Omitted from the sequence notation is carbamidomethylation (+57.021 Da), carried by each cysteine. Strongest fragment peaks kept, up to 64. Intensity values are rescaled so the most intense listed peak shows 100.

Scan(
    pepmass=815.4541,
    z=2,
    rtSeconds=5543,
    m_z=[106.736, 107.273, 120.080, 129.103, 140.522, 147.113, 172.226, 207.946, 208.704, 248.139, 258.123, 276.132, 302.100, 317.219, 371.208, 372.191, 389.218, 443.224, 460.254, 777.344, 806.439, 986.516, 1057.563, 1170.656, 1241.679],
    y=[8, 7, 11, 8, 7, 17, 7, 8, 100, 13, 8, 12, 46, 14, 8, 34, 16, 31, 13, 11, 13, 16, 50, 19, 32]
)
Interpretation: QFIALANDNNLVGLK
Chance of being right: 99%
Modifications: none
Elemental formula: C73H120N20O22
Precursor error: +3.1 ppm
Bonds covered: 7 of 14
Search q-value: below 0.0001
Species: Liquorilactobacillus hordei
Residues whose order the peaks leave open: Q1-F2, N7-V12, G13-L14
Peak labels: 147.113 y1, 317.219 y3, 986.516 y9, 1057.563 y10, 1170.656 y11, 1241.679 y12, 276.132 b2, 389.218 b3, 460.254 b4, 129.103 y1-H2O, 258.123 b2-H2O, 371.208 b3-H2O, 372.191 b3-NH3, 443.224 b4-NH3, 248.139 a2, 806.439 parent-H2O²⁺, 120.080 imm F

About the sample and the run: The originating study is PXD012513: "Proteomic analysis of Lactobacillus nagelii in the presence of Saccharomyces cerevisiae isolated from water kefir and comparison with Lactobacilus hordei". The sample: organism: Liquorilactobacillus hordei; strain: TMW 1.1822; material: whole culture cells; treatment: none (single culture); time: 10 hour; medium: water kefir medium. The protease here was trypsin. Mass spectrometer: Q Exactive HF. Fragmentation method: HCD.